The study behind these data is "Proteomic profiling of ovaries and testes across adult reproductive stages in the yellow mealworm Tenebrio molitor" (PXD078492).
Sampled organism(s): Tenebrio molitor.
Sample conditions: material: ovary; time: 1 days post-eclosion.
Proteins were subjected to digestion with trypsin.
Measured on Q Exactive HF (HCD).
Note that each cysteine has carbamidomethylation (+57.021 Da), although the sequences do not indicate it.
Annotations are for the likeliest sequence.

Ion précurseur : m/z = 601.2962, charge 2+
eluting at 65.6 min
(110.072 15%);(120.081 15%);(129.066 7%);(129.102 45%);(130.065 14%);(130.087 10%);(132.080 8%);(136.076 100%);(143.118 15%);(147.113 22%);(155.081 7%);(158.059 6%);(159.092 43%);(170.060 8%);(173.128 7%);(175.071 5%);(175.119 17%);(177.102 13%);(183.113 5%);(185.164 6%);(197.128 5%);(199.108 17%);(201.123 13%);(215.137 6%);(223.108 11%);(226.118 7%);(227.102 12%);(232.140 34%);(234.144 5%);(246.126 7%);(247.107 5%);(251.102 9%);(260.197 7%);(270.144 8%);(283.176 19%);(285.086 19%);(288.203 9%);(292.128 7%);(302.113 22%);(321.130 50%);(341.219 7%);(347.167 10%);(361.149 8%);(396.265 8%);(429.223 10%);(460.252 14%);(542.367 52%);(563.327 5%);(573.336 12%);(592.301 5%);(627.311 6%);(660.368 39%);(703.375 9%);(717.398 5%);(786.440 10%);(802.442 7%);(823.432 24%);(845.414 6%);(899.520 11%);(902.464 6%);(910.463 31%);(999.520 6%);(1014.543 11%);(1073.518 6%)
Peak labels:
y1+: 175.12
y2+: 232.14
y3+: 347.17
y4+: 460.25
y5+: 573.34
y6+: 660.37
y7+: 823.43
y8+: 910.46
y9+: 1073.52
b2+: 129.07
b3+: 292.13
b4-H2O+: 361.15
imm. Y: 136.08
ID: GAYSYSIIDGR [firm]
Modifications: none | Formula: C53H80N14O18 | Error: +0.3 ppm | Share of listed intensity explained: 33% | Order not fixed by the main ion series: G1-A2
Likely interfering peptide: WDIEDPGKLK/2 at m/z 600.82, with y1+ 147.11, y2+ 260.20, b2+ 302.11, y5+ 542.37, y7+ 786.44, y8+ 899.52, y9+ 1014.54